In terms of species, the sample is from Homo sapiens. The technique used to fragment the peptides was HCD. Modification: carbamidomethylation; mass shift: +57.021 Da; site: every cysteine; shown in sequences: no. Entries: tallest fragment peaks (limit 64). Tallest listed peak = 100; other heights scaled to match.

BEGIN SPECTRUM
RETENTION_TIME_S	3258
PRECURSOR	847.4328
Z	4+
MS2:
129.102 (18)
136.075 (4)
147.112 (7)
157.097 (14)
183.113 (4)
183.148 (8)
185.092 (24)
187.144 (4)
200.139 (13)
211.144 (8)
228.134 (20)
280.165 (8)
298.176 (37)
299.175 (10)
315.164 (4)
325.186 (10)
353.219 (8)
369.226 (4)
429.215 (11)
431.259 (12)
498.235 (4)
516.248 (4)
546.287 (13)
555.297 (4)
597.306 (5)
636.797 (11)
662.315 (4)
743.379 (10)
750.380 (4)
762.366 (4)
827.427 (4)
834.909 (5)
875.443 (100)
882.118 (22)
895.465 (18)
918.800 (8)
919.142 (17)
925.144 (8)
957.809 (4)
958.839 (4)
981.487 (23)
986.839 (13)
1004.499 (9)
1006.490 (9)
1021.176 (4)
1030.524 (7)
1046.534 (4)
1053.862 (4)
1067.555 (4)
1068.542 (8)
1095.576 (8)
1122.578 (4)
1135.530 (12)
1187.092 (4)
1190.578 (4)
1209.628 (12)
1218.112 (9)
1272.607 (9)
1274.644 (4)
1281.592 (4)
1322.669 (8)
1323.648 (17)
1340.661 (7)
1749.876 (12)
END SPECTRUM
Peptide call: SPLMSVQPINMVKPDPPLGLHMEITDDGNLK
Est. probability: 99%
Molecular formula: C148H244N38O46S3; Calculated mass: 3385.7084 Da; Intensity explained: 69%; Protein match: Leptin receptor (LEPR, P48357); Residues: 224-254; Observed mass: 3385.702 Da
Annotated peaks:
129.102: y1-H2O
147.112: y1
157.097: a2
183.148: PL-CO internal
185.092: b2
200.139: VQ-CO internal
211.144: PL internal
228.134: VQ internal
280.165: b3-H2O
298.176: b3
315.164: SVQ internal
325.186: VQP internal
429.215: b4
431.259: y4
498.235: b5-H2O
516.248: b5
546.287: y5
555.297: PINMV internal
597.306: b6-H2O
636.797: y11^2+
743.379: b7
762.366: y7
875.443: y8
882.118: y24^3+
981.487: y18^2+
986.839: y27^3+
1004.499: y9
1030.524: y28^3+
1067.555: b10
1135.530: y10
1272.607: y11
1322.669: y24^2+
1749.876: y16